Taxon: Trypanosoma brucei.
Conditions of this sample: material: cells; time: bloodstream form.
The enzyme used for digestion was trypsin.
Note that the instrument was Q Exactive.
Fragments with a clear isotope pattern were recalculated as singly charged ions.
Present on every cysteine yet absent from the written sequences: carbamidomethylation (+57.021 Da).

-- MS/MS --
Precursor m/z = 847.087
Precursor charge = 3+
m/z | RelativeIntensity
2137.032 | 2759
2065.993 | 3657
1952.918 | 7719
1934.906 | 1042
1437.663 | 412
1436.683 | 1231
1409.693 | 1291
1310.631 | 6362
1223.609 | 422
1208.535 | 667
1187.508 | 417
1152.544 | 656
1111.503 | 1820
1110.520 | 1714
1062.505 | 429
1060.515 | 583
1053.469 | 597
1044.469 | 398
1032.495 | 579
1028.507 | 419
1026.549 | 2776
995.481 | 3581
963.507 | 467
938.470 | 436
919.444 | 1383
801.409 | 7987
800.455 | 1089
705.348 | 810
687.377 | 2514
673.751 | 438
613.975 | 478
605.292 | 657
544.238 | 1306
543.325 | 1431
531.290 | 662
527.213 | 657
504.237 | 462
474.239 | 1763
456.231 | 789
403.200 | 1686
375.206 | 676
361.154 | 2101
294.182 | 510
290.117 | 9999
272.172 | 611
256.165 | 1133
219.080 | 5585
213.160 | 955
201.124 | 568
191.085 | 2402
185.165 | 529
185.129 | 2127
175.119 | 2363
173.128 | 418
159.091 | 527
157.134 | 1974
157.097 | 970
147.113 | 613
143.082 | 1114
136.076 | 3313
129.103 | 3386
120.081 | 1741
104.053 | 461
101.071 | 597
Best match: SMAIAIN[Deamidated]NSNLVSIDGHPVTAEER
Confidence: moderate, 75%
Not ruled out: SMAIAINN[Deamidated]SNLVSIDGHPVTAEER, very low, 5%; SMAIAINNSNLVSIDGHPVTAEER at M+1, very low, 5%; SMAIAINNSN[Deamidated]LVSIDGHPVTAEER, very low, 5%
Protein's organism: Trypanosoma brucei
Annotated peaks (best match): Imm-M (104.053), AI-CO internal (157.134), SI-CO internal (173.128), y1 (175.119), AI internal (185.129), LV-CO internal (185.165), a2 (191.085), SI internal (201.124), LV internal (213.160), b2 (219.080), AIA internal (256.165), b3 (290.117), a4 (375.206), b4 (403.200), b5-H2O (456.231), b5 (474.239), y4 (504.237), y5 (605.292), y13^2 (705.348), y7 (801.409), y17^2 (919.444), y8 (938.470), y9 (995.481), y20-NH3^2 (1060.515), y10 (1110.520), y11 (1223.609), y12 (1310.631), y13 (1409.693), y18-H2O (1934.906), y18 (1952.918), y19 (2065.993), y20 (2137.032)